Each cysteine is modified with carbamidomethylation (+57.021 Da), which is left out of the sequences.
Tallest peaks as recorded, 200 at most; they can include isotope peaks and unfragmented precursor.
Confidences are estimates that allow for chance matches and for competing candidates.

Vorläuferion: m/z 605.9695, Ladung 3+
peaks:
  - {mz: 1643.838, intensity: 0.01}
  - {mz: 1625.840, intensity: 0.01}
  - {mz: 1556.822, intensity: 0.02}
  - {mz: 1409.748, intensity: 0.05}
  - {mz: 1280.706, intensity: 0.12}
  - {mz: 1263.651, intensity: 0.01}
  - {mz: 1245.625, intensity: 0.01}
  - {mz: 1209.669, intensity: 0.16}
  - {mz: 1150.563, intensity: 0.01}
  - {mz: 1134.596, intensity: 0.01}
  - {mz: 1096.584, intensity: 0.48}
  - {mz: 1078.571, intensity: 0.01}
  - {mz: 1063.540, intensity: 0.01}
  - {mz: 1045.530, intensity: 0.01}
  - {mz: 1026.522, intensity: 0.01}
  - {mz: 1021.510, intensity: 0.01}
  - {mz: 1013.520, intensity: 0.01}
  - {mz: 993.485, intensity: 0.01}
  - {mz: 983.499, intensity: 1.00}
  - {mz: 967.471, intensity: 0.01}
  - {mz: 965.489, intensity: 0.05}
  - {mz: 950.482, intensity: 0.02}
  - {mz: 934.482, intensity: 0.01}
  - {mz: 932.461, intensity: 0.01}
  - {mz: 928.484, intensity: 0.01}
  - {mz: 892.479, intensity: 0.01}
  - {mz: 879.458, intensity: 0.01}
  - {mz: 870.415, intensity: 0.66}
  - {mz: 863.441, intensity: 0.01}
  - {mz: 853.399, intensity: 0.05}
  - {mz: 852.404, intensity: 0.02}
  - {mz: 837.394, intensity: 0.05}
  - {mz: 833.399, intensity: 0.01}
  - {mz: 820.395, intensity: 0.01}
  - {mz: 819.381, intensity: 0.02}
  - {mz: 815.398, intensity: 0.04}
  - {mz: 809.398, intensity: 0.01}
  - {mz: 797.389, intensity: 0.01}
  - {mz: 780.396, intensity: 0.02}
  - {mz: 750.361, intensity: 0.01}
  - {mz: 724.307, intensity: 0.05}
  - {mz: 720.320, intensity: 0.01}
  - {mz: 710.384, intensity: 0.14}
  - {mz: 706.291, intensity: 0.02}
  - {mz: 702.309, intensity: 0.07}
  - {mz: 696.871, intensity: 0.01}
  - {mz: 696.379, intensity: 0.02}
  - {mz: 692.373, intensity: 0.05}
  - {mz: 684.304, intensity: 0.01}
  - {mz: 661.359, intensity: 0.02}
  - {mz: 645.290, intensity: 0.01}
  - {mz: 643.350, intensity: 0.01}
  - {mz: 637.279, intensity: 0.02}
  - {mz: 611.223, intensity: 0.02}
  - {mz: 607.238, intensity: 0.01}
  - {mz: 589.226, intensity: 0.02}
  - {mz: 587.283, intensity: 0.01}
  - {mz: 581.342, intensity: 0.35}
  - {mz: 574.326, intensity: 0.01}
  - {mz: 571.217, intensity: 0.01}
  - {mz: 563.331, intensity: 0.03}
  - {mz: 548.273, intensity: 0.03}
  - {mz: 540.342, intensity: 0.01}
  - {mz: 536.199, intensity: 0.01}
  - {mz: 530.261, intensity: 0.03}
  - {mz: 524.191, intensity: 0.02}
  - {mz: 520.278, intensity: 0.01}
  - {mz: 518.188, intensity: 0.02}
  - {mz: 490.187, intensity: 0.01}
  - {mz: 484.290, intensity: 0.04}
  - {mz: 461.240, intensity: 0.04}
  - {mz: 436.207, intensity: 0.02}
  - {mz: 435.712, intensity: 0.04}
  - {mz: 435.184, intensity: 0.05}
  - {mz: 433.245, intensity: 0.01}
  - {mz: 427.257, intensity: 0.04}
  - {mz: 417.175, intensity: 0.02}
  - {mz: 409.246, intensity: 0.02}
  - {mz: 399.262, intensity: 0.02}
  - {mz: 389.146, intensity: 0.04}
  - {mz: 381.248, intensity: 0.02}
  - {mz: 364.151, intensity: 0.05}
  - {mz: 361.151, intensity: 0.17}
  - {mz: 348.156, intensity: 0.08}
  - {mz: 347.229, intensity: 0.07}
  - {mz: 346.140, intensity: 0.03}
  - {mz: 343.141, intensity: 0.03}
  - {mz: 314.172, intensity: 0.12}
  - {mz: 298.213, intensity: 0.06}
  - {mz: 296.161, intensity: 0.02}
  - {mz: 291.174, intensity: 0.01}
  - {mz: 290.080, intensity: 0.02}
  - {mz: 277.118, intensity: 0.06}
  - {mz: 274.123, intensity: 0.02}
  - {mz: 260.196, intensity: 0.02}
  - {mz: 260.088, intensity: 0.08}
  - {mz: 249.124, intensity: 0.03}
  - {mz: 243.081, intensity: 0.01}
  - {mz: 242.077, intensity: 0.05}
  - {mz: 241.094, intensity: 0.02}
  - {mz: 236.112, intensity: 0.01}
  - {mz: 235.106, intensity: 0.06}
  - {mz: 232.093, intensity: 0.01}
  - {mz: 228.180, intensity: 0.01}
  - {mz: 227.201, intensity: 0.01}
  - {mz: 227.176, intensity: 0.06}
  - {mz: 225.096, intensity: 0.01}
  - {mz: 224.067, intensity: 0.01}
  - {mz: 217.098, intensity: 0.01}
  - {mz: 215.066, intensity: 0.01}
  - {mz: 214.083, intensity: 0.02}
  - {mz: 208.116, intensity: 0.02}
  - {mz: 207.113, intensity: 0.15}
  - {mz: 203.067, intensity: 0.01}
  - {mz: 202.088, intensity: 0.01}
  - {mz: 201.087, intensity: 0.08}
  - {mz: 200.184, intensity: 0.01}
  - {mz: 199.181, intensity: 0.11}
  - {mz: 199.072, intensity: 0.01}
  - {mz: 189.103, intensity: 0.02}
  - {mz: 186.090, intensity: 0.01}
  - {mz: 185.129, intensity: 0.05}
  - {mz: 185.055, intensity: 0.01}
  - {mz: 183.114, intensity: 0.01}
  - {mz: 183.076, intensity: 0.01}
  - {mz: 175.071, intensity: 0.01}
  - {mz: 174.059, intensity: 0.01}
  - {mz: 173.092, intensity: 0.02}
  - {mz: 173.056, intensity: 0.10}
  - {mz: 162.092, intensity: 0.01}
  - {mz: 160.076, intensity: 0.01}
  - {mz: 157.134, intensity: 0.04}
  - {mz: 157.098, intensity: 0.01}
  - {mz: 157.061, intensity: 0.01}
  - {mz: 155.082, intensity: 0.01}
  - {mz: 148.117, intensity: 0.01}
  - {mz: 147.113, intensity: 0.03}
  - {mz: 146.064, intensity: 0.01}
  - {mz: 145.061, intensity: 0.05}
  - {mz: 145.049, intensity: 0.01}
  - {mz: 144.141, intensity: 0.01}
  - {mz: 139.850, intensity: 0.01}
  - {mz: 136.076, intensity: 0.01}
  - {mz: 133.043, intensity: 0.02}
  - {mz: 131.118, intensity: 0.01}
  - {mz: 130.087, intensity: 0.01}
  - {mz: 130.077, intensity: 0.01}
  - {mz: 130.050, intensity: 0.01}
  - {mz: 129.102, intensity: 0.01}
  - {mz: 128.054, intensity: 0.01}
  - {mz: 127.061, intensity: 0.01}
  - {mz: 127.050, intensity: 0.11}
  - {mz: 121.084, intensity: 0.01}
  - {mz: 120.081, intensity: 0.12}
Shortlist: {"GDSFEALILCEPHSLK": "firm, 99%"}
Mods: only the fixed ones
Monoisotopic mass: 1814.8873 Da
Mass error: -0.3 ppm
Bond coverage: 14 of 15
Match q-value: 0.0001
Protein: Galectin (LOC113507075, A0A7E5WXZ8)
Residues: 92-107
Measured neutral mass: 1814.887 Da
Residues the ladder does not order: G1-D2
Labelled peaks: 983.499 y8, 870.415 y7, 1096.584 y9, 581.342 y5, 1209.669 y10, 207.113 internal SF-28, 710.384 y6, 1280.706 y11, 314.172 internal EAL, 120.081 immonium F, 199.181 internal LI-28, 173.056 b2, 348.156 internal FEA, 260.088 b3, 201.087 internal EA, 702.309 b7-18, 347.229 y3, 235.106 internal SF, 298.213 internal ALI, 277.118 internal FE, 227.176 internal LI, 364.151 internal SFE, 145.061 a2, 965.489 y8-18, 242.077 b3-18, 185.129 internal AL, 692.373 y6-18, 1409.748 y12, 484.290 y4, 427.257 internal EALI, 435.712 y7^2+, 461.240 internal FEAL, 157.134 internal AL-28, 389.146 b4-18, 815.398 b8-18, 563.331 y5-18, 147.113 y1, 346.140 internal SFE-18, 249.124 internal FE-28, 589.226 b6-18, 852.404 y7-18, 296.161 internal EAL-18, 518.188 b5-18, 524.191 internal CEPH, 274.123 internal LC, 696.379 y12-18^2+, 133.043 immonium C(cam), 290.080 internal CE, 208.116 internal SF-28 isotope, 173.092 internal EA-28, 260.196 y2, 1556.822 y13, 291.174 y5^2+, 183.076 internal EA-18, 130.087 y1-17, 720.320 b7, 1625.840 y14-18, 203.067 internal DS, 536.199 b5, 200.184 internal LI-28 isotope, 1078.571 y9-18, 232.093 a3, 1643.838 y14, 696.871 y12-17^2+, 121.084 immonium F isotope, 217.098 internal SF-18, 129.102 y1-18, 228.180 internal LI isotope, 175.071 internal DS-28, 236.112 internal SF isotope, 174.059 b2 isotope, 833.399 b8, 928.484 b9-18, 185.055 internal DS-18, 202.088 internal EA isotope, 243.081 b3-18 isotope, 146.064 a2 isotope, 148.117 y1 isotope

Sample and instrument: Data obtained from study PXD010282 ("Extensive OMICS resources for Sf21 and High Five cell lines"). The study's record names Spodoptera frugiperda and Trichoplusia ni. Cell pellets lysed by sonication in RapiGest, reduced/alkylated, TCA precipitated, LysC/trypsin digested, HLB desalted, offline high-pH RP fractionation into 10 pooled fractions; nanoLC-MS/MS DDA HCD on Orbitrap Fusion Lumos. Recorded for this sample: strain: High Five; material: cells; extract: tryptic peptides, high pH reversed-phase prefractionated; method: MaxQuant Andromeda peak list, HCD FTMS. The protease used was trypsin. The software merged each recognised isotope cluster into one peak at charge 1.